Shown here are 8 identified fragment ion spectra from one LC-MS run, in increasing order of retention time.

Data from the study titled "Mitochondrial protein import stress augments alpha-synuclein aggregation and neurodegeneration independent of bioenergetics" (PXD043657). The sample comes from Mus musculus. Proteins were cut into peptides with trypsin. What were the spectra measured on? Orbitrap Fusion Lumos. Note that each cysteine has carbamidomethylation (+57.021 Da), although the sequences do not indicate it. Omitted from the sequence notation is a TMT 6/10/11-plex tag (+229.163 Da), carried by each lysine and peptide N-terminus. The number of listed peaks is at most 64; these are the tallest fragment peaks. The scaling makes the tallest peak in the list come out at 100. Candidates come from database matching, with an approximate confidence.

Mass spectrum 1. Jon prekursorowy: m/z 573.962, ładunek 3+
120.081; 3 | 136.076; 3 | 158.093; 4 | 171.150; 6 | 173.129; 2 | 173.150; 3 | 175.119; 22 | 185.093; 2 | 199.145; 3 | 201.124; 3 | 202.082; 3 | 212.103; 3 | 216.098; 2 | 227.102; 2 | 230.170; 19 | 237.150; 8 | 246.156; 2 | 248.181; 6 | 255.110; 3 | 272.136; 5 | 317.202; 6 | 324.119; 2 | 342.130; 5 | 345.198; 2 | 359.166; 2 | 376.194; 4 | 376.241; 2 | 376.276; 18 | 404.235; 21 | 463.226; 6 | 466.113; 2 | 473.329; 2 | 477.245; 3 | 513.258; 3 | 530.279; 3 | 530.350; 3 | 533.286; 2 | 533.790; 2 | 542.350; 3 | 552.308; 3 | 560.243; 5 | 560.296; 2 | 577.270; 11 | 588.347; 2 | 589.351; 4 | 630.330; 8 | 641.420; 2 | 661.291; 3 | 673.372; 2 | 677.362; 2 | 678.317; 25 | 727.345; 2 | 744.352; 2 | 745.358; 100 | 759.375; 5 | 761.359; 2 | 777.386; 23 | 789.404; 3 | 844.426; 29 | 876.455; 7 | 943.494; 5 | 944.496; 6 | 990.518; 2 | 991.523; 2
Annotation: 175.119 = y1, 376.194 = y3, 463.226 = y4, 577.270 = y5, 678.317 = y6, 777.386 = y7, 876.455 = y8, 317.202 = b1, 404.235 = b2, 630.330 = b4, 745.358 = b5, 844.426 = b6, 943.494 = b7, 158.093 = y1-NH3, 272.136 = y2-NH3, 359.166 = y3-NH3, 560.243 = y5-NH3, 661.291 = y6-NH3, 759.375 = y7-H2O, 727.345 = b5-H2O, 376.241 = a2, 171.150 = VV-CO internal, 173.129 = VT-CO internal, 185.093 = SP internal, 199.145 = VV internal, 201.124 = VT internal, 202.082 = NS internal, 216.098 = TN internal, 227.102 = PE internal, 324.119 = PED-H2O internal, 342.130 = PED internal, 230.170 = intact tag, 944.496 = b7 M+1
Peptide candidates:
1. SSPEDVVVTNSSNR (high)
Formula: C67[13C]4H119N20[15N]O28 | Monoisotopic mass: 1718.8638 Da | Matched intensity: 77% | Bond coverage: 11 of 13 | Source protein: Ankyrin-2 (Ank2, Q8C8R3) | Protein's organism: Mus musculus

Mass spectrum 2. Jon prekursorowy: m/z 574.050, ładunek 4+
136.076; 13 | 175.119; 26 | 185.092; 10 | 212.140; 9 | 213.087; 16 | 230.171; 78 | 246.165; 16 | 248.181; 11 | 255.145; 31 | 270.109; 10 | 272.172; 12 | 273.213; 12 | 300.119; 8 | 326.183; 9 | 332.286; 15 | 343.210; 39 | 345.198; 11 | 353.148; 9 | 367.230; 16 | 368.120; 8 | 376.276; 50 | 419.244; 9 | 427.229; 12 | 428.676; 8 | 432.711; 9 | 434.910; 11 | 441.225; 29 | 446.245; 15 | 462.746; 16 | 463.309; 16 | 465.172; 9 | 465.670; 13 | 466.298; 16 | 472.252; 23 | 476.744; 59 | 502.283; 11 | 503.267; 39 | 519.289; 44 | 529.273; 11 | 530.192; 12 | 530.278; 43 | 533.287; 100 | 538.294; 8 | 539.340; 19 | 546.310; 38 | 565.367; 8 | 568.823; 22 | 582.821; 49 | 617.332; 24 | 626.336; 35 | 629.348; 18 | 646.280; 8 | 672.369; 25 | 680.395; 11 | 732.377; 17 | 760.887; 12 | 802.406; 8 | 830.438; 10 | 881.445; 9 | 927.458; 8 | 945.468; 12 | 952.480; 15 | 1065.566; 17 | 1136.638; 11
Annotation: 175.119 = y1, 272.172 = y2, 343.210 = y3, 472.252 = y4, 672.369 = y6, 830.438 = y8, 945.468 = y9, 367.230 = b1, 881.445 = b6, 441.225 = b6++, 952.480 = b7, 476.744 = b7++, 1065.566 = b8, 533.287 = b8++, 582.821 = b9++, 626.336 = b10++, 732.377 = b12++, 760.887 = b13++, 255.145 = y2-NH3, 326.183 = y3-NH3, 927.458 = y9-H2O, 432.711 = b6-NH3++, 617.332 = b10-H2O++, 802.406 = b14-H2O++, 185.092 = SP internal, 213.087 = PD internal, 270.109 = PDG internal, 300.119 = SPD internal, 230.171 = intact tag
Peptide candidates:
1. HRDGGEALVSPDGTVTEAPR (high)
Formula: C93[13C]4H158N29[15N]O34 | Monoisotopic mass: 2292.1661 Da | Matched intensity: 55% | Bond coverage: 14 of 19 | Source protein: Putative adenosylhomocysteinase 3 (Ahcyl2, Q68FL4) | Protein's organism: Mus musculus

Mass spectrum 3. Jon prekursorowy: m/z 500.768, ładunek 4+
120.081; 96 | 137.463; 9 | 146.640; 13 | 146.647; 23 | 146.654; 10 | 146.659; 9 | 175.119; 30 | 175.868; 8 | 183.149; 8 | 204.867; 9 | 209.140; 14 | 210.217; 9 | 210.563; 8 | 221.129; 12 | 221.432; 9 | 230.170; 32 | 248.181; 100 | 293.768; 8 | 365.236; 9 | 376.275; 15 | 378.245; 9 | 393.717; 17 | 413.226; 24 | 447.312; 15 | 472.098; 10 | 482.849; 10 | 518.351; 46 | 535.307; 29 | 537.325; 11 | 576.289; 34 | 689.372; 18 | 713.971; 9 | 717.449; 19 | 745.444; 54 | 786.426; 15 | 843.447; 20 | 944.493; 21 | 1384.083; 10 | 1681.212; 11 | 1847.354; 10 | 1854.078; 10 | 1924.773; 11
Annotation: 175.119 = y1, 413.226 = y3, 576.289 = y4, 689.372 = y5, 786.426 = y6, 393.717 = y6++, 843.447 = y7, 944.493 = y8, 537.325 = a3, 120.081 = immonium F, 230.170 = intact tag
Peptide candidates:
1. FSTFSGSITGPLYTHR (fairly high)
Formula: C89[13C]4H139N22[15N]O26 | Monoisotopic mass: 1999.0366 Da | Matched intensity: 38% | Bond coverage: 7 of 15 | Source protein: Neurofilament medium polypeptide (Nefm, P08553) | Protein's organism: Mus musculus

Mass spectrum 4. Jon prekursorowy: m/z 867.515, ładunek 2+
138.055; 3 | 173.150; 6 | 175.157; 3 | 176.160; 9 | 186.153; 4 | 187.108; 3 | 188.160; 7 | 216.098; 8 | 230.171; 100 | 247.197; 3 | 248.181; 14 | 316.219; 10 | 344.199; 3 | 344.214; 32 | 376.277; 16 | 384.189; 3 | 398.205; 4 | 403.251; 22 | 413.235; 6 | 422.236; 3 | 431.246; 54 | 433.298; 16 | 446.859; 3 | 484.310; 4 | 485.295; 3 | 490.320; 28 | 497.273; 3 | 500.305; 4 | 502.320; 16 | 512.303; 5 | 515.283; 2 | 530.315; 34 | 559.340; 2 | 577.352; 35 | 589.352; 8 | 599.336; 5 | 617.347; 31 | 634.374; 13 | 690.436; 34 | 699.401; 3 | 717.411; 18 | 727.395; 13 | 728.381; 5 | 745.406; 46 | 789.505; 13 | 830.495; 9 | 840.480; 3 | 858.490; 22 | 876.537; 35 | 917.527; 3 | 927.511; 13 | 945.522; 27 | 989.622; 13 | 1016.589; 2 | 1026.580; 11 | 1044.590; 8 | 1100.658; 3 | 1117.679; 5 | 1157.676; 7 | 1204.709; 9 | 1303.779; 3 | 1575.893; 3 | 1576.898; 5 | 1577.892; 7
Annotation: 376.277 = y1, 433.298 = y2, 490.320 = y3, 577.352 = y4, 690.436 = y5, 789.505 = y6, 876.537 = y7, 989.622 = y8, 1117.679 = y9, 559.340 = y9++, 1204.709 = y10, 1303.779 = y11, 344.214 = b1, 431.246 = b2, 530.315 = b3, 617.347 = b4, 745.406 = b5, 858.490 = b6, 945.522 = b7, 1044.590 = b8, 1157.676 = b9, 1100.658 = y9-NH3, 413.235 = b2-H2O, 512.303 = b3-H2O, 599.336 = b4-H2O, 727.395 = b5-H2O, 728.381 = b5-NH3, 840.480 = b6-H2O, 927.511 = b7-H2O, 1026.580 = b8-H2O, 316.219 = a1, 403.251 = a2, 502.320 = a3, 589.352 = a4, 717.411 = a5, 830.495 = a6, 917.527 = a7, 1016.589 = a8, 187.108 = SV internal, 216.098 = SQ internal, 230.171 = intact tag
Peptide candidates:
1. NSVSQISVLSGGK (high)
Formula: C69[13C]8H134N18[15N]2O24 | Monoisotopic mass: 1733.0089 Da | Matched intensity: 87% | Bond coverage: 12 of 12 | Source protein: Actin-related protein 2/3 complex subunit 1B (Arpc1b, Q9WV32) | Protein's organism: Mus musculus

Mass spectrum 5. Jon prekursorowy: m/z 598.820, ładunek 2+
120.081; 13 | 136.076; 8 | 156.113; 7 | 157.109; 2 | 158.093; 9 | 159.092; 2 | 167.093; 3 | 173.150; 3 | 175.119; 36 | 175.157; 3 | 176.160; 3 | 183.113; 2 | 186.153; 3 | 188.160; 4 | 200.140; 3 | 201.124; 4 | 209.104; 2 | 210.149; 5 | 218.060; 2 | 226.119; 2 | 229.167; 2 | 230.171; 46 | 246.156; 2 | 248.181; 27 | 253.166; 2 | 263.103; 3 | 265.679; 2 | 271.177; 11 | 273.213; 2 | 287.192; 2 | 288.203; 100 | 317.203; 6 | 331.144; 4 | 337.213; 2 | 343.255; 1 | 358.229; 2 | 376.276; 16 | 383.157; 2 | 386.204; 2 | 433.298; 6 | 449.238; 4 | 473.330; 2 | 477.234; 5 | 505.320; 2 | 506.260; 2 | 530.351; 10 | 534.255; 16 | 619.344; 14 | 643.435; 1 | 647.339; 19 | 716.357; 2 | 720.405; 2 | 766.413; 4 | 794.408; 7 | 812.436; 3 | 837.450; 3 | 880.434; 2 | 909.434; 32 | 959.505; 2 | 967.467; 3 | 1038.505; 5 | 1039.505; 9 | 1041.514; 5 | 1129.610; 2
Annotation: 175.119 = y1, 288.203 = y2, 720.405 = y6, 880.434 = y7, 317.203 = b1, 477.234 = b2, 534.255 = b3, 647.339 = b4, 794.408 = b5, 909.434 = b6, 157.109 = y1-H2O, 158.093 = y1-NH3, 271.177 = y2-NH3, 386.204 = y3-NH3, 449.238 = a2, 506.260 = a3, 619.344 = a4, 766.413 = a5, 218.060 = CG internal, 263.103 = FD internal, 331.144 = CGL internal, 120.081 = immonium F, 230.171 = intact tag
Peptide candidates:
1. SCGLFDLR (high)
Formula: C49[13C]4H86N13[15N]O15S | Monoisotopic mass: 1195.6222 Da | Matched intensity: 67% | Bond coverage: 7 of 7

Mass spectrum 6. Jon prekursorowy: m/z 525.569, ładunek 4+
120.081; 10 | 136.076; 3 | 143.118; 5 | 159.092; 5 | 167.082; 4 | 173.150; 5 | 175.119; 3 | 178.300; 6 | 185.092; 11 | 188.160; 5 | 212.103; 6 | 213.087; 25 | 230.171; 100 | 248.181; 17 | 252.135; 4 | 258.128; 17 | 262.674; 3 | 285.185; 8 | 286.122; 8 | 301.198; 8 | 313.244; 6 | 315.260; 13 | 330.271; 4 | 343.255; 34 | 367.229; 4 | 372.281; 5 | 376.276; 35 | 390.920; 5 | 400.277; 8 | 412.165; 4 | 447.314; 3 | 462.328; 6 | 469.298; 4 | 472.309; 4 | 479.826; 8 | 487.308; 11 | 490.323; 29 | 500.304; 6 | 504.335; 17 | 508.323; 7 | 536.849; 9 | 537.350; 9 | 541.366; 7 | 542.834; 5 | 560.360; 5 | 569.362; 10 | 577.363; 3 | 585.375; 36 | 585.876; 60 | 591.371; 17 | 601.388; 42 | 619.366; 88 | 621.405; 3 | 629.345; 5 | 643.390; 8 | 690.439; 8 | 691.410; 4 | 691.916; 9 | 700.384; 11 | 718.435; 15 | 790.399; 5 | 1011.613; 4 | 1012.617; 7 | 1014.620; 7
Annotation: 376.276 = y1, 504.335 = y2, 601.388 = y3, 301.198 = y3++, 479.826 = y4++, 536.849 = y5++, 585.375 = y6++, 691.410 = y8++, 343.255 = b1, 490.323 = b2, 619.366 = b3, 718.435 = b4, 487.308 = y2-NH3, 472.309 = b2-H2O, 315.260 = a1, 462.328 = a2, 591.371 = a3, 690.439 = a4, 185.092 = PD-CO internal, 212.103 = PN internal, 213.087 = PD internal, 569.362 = PNK internal, 120.081 = immonium F, 230.171 = intact tag, 537.350 = y5++ M+1
Peptide candidates:
1. LFEVPDPNKPQK (high)
Formula: C89[13C]12H162N19[15N]3O25 | Monoisotopic mass: 2098.2395 Da | Matched intensity: 66% | Bond coverage: 10 of 11 | Source protein: IQ motif and SEC7 domain-containing protein 1 (Iqsec1, Q8R0S2) | Protein's organism: Mus musculus

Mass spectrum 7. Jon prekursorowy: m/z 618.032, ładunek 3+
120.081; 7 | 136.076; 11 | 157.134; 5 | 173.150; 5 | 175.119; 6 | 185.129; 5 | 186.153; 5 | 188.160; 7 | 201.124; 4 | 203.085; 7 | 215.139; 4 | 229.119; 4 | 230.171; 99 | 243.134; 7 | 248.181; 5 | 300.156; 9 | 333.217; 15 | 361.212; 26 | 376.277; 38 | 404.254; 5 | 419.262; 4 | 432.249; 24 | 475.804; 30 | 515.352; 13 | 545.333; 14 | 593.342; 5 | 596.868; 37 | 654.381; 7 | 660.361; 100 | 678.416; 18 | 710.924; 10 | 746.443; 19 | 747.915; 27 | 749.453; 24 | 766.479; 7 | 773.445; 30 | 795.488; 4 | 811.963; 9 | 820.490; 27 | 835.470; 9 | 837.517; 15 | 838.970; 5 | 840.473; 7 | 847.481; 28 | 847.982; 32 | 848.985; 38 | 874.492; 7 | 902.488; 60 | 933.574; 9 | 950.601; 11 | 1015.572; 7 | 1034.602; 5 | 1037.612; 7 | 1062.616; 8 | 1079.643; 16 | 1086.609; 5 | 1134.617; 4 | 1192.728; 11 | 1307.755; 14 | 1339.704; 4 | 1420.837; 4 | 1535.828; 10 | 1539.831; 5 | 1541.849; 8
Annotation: 376.277 = y1, 766.479 = y4, 837.517 = y5, 419.262 = y5++, 950.601 = y6, 475.804 = y6++, 1079.643 = y7, 1192.728 = y8, 596.868 = y8++, 1307.755 = y9, 654.381 = y9++, 1420.837 = y10, 710.924 = y10++, 746.443 = y11++, 361.212 = b1, 432.249 = b2, 545.333 = b3, 660.361 = b4, 773.445 = b5, 902.488 = b6, 1015.572 = b7, 1086.609 = b8, 515.352 = y2-NH3, 678.416 = y3-NH3, 749.453 = y4-NH3, 820.490 = y5-NH3, 933.574 = y6-NH3, 1062.616 = y7-NH3, 333.217 = a1, 404.254 = a2, 874.492 = a6, 157.134 = AL-CO internal, 185.129 = AL internal, 201.124 = LD-CO internal, 215.139 = IE-CO internal, 229.119 = LD internal, 243.134 = IE internal, 300.156 = ALD internal, 136.076 = immonium Y, 230.171 = intact tag
Peptide candidates:
1. MALDIEIAAYRK (high)
Formula: C78[13C]8H144N18[15N]2O22S | Monoisotopic mass: 1851.0694 Da | Matched intensity: 75% | Bond coverage: 9 of 11

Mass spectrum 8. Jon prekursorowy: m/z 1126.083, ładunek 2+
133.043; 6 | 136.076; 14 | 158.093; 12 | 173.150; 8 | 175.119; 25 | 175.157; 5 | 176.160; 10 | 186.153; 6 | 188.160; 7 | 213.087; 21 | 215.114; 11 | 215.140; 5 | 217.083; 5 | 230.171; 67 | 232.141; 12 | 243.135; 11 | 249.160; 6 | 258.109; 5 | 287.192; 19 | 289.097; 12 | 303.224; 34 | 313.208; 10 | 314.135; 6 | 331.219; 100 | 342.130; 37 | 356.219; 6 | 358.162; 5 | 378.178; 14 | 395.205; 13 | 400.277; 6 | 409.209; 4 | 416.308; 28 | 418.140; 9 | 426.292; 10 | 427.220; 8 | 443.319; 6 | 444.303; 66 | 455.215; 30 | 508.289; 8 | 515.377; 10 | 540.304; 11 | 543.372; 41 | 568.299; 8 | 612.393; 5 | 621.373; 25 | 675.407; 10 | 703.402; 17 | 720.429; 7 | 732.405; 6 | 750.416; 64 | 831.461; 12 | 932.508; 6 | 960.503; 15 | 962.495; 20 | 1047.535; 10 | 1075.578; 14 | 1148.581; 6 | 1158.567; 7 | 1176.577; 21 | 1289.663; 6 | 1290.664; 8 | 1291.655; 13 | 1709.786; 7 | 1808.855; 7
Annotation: 175.119 = y1, 232.141 = y2, 395.205 = y3, 508.289 = y4, 621.373 = y5, 750.416 = y6, 962.495 = y8, 1075.578 = y9, 1291.655 = y11, 331.219 = b1, 444.303 = b2, 543.372 = b3, 703.402 = b4, 831.461 = b5, 960.503 = b6, 1047.535 = b7, 1176.577 = b8, 1289.663 = b9, 158.093 = y1-NH3, 215.114 = y2-NH3, 378.178 = y3-NH3, 732.405 = y6-H2O, 426.292 = b2-H2O, 1158.567 = b8-H2O, 303.224 = a1, 416.308 = a2, 515.377 = a3, 675.407 = a4, 932.508 = a6, 1148.581 = a8, 213.087 = PD internal, 215.140 = EL-CO internal, 217.083 = ES internal, 243.135 = EL internal, 258.109 = QE internal, 289.097 = CQ internal, 342.130 = PDE internal, 356.219 = ELL internal, 358.162 = DEL internal, 418.140 = CQE internal, 427.220 = SELP internal, 455.215 = ELPD internal, 568.299 = PDELL internal, 133.043 = immonium C(cam), 136.076 = immonium Y, 230.171 = intact tag, 1290.664 = b9 M+1
Peptide candidates:
1. TIVCQESELPDELLYGR (high)
Formula: C95[13C]4H160N23[15N]O33S | Monoisotopic mass: 2250.1405 Da | Matched intensity: 87% | Bond coverage: 15 of 16 | Source protein: LanC-like protein 2 (Lancl2, Q9JJK2) | Protein's organism: Mus musculus